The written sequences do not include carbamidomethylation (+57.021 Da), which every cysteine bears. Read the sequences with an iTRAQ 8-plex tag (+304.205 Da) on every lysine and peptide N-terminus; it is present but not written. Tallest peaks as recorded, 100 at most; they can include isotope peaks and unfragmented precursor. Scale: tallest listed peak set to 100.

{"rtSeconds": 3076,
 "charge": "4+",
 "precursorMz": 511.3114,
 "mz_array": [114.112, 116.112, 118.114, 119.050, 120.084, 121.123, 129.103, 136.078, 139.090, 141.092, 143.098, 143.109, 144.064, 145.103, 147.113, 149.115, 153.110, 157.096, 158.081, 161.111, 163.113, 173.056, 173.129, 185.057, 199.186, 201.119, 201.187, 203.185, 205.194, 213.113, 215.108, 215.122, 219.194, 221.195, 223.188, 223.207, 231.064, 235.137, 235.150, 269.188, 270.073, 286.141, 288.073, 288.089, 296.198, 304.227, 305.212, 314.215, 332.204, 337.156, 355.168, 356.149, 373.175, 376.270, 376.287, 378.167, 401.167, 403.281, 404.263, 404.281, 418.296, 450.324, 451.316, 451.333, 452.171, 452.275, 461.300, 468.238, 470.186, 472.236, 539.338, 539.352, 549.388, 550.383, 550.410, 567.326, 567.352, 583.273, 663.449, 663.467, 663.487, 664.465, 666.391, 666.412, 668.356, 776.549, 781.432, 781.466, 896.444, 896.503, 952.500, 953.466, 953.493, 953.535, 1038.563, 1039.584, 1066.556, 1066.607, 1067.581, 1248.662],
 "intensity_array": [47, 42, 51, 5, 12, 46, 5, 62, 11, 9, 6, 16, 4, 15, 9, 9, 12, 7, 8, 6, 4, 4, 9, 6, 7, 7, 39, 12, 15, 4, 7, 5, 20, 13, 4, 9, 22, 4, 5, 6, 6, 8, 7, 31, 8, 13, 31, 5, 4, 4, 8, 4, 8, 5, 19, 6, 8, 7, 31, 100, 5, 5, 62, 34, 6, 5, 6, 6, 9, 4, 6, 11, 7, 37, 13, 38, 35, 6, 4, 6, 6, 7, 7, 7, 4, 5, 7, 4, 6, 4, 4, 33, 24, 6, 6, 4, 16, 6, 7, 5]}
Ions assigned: y1+ = 451.316, y2+ = 550.383, y3+ = 663.467, y4+ = 776.549, b1+ = 404.281, b2+ = 567.352, b3+ = 666.412, b4+ = 781.432, b6+ = 953.493, b7+ = 1066.556, b9-H2O+ = 1248.662, a1+ = 376.287, a2+ = 539.352, internal YVD = 378.167, internal DDGL = 401.167, immonium Y = 136.078, whole tag = 305.212, reporter = 114.112, reporter = 116.112, reporter = 118.114, reporter = 121.123
ID: VYVDDGLISLLVK
Est. probability: 0.99
Calculated monoisotopic mass: 2041.2285 Da
Mass error: -5.8 ppm
Bond coverage: 10 of 12
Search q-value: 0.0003
Observed mass: 2041.216 Da

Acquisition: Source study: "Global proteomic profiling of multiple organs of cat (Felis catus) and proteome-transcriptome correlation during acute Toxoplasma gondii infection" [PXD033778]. The material is from Felis catus. Recorded for this sample: time: 7 days post-infection. The protease here was trypsin. The instrument was TripleTOF 5600.